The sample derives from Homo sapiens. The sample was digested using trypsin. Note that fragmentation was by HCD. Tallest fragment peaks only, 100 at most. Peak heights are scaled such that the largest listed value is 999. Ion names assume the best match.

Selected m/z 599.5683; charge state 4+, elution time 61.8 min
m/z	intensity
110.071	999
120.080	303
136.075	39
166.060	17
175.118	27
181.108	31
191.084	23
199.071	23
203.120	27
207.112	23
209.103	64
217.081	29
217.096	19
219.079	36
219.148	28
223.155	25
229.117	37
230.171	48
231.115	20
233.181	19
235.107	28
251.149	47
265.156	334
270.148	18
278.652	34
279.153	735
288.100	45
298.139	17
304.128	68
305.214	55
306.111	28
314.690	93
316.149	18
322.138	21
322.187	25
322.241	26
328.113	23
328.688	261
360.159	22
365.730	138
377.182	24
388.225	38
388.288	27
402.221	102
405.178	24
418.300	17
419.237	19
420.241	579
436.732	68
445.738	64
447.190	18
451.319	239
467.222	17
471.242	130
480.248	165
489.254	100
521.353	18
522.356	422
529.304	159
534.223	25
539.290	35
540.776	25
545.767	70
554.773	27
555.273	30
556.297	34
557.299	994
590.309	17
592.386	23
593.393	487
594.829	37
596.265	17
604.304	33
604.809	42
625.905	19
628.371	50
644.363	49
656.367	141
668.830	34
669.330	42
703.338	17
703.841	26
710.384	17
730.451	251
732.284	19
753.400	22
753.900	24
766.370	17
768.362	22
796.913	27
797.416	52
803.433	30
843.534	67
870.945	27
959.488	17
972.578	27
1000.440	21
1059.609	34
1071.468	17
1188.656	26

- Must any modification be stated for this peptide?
  Yes (a TMTpro tag on the N-terminus and a TMTpro tag on K16).

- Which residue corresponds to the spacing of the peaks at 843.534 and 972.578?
  The gap is 129.044, which matches glutamate (E), residue mass 129.043.

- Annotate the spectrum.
  y1 +K[TMTpro] at 451.319, y2 +A at 522.356, y3 +A at 593.393, y4 +H at 730.451, y4 2+ at 365.730, y5 +L at 843.534, y6 +E at 972.578, y7 +S at 1059.609, y8 +E at 1188.656, y8 2+ at 594.829, y9 2+ +V at 644.363, y11 2+ +SM at 753.400, y12 2+ +S at 796.913, b1 +[TMTpro]-D at 420.241, b2 +H at 557.299, b2 2+ at 279.153, b3 +V at 656.367, b3 2+ at 328.688, b4 +F at 803.433, b4 2+ at 402.221, b5 2+ +S at 445.738, b6 2+ +S at 489.254, b7 2+ +M at 554.773, b8 2+ +V at 604.304, b9 2+ +E at 668.830, b2-H2O at 539.290, b2-H2O 2+ at 270.148, b5-H2O 2+ at 436.732, b6-H2O at 959.488, b6-H2O 2+ at 480.248, b7-H2O 2+ at 545.767, b10-H2O 2+ at 703.338, a2 at 529.304, a3 at 628.371, int HA-CO at 181.108, int SM-CO at 191.084, int ES-H2O at 199.071, int MV-CO at 203.120, int FS-CO at 207.112, int HA at 209.103, int ES at 217.081, int FS-H2O at 217.096, int SM at 219.079, int LH-CO at 223.155, int VE at 229.117, int MV at 231.115, int FS at 235.107, int LH at 251.149, int SSM-H2O at 288.100, int VES-H2O at 298.139, int FSS-H2O at 304.128, int SSM at 306.111, int VES at 316.149, int FSS at 322.138, int LHA at 322.187, int MVE at 360.159, int SSMV at 405.178, int SMVE at 447.190, int SELH at 467.222, H immonium at 110.071, F immonium at 120.080, intact tag at 305.214, b7 2+ 13C at 555.273, b8 2+ 13C at 604.809, b9 2+ 13C at 669.330, b10-H2O 2+ 13C at 703.841, y11 2+ 13C at 753.900

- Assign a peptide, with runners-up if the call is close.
  [TMTpro]-DHVFSSMVESELHAAK[TMTpro] (firm, 99%)

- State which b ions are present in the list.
  b1, b2, b3, b4, b5, b6, b7, b8 and b9.

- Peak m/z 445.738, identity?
  At m/z 445.738 the ion is b5 2+, which denotes the first 5 residues (DHVFS), charge 2+.